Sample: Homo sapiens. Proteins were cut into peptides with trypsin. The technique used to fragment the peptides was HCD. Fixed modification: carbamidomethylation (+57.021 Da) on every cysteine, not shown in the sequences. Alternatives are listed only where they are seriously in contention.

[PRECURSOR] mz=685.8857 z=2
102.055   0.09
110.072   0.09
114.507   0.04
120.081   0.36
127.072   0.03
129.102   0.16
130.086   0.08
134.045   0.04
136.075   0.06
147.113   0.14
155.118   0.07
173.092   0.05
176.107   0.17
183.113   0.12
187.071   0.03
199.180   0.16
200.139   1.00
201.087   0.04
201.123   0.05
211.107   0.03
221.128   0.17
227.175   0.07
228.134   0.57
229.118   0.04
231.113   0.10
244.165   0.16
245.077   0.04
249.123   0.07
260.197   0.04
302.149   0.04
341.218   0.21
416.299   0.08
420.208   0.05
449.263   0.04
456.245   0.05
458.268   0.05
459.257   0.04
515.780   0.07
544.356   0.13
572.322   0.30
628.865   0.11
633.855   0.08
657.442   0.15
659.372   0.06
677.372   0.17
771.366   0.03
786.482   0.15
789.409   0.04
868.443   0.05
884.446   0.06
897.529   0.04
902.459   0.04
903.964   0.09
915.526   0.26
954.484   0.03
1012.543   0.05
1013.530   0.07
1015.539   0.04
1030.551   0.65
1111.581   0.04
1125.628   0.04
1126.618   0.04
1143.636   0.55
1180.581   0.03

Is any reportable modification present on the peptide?
The answer is no.

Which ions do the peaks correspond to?
* 147.11 = y(1)
* 260.20 = y(2)
* 416.30 = y(3)
* 544.36 = y(4)
* 657.44 = y(5)
* 786.48 = y(6)
* 915.53 = y(7)
* 458.27 = y(7)(2+)
* 1030.55 = y(8)
* 515.78 = y(8)(2+)
* 1143.64 = y(9)
* 572.32 = y(9)(2+)
* 628.87 = y(10)(2+)
* 228.13 = b(2)
* 341.22 = b(3)
* 456.25 = b(4)
* 1111.58 = b(9)
* 129.10 = y(1)-18
* 130.09 = y(1)-17
* 449.26 = y(7)-18(2+)
* 1012.54 = y(8)-18
* 1013.53 = y(8)-17
* 1125.63 = y(9)-18
* 1126.62 = y(9)-17
* 211.11 = b(2)-17
* 200.14 = a(2)
* 677.37 = precursor-17(2+)
* 199.18 = int. LL-28
* 201.12 = int. LD-28
* 227.18 = int. LL
* 229.12 = int. LD
* 245.08 = int. DE
* 102.06 = E immonium

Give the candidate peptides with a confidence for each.
NLLDEELQRLK, 0.99

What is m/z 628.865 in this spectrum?
The peak at m/z 628.865 comes from y(10)(2+), that is, the last 10 residues (LLDEELQRLK), charge 2+.